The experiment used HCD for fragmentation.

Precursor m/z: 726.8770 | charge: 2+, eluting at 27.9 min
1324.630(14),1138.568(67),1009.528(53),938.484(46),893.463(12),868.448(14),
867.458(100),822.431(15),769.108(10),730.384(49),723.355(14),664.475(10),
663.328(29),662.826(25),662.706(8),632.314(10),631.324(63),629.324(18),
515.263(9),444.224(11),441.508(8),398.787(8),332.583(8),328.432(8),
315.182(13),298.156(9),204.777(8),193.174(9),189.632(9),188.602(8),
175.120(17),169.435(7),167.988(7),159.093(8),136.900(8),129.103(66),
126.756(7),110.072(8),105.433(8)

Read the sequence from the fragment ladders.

Precursor: m/z 726.8770; charge: 2+; neutral mass: 1451.739 Da.

y ions in order from the C-terminus, measured from water plus a proton (19.018):
y1 175.120: +156.102 = R
y ion 631.324: +456.204 = an unread stretch
y ion 730.384: +99.060 = V
y ion 867.458: +137.074 = H
y ion 938.484: +71.026 = A
y ion 1009.528: +71.044 = A
y ion 1138.568: +129.040 = E
y ion 1324.630: +186.062 = W
MH+ minus the last y ion: 128.12 = K

For the b series, read from the N-terminus and start from a proton (1.007):
b2 315.182: +314.175 = a gap, perhaps K + W
b3 444.224: +129.042 = E
b4 515.263: +71.039 = A
b6 723.355: +208.092 = a gap, perhaps A + H
b7 822.431: +99.076 = V
b8 893.463: +71.032 = A

Given the precursor mass, the b ion at 893.463 and the y ion at 175.120 break bonds that are 385.17 apart: an unread stretch

That gives KWEAAHVA[385.17 Da]R; these steps do not settle the rest.

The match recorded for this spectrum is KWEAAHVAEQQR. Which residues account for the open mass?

Gap 385.17 -> EQQ (385.160)
Total: 1451.727 Da calculated, 1451.739 Da from the precursor.

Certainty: 0.99
Interpreted peaks:
110.072: Imm-H
159.093: Imm-W
175.120: y1
298.156: b2-17
315.182: b2
444.224: b3
515.263: b4
631.324: y5
662.826: y11^2
663.328: y11^2 isotope
723.355: b6
730.384: y6
822.431: b7
867.458: y7
893.463: b8
938.484: y8
1009.528: y9
1138.568: y10
1324.630: y11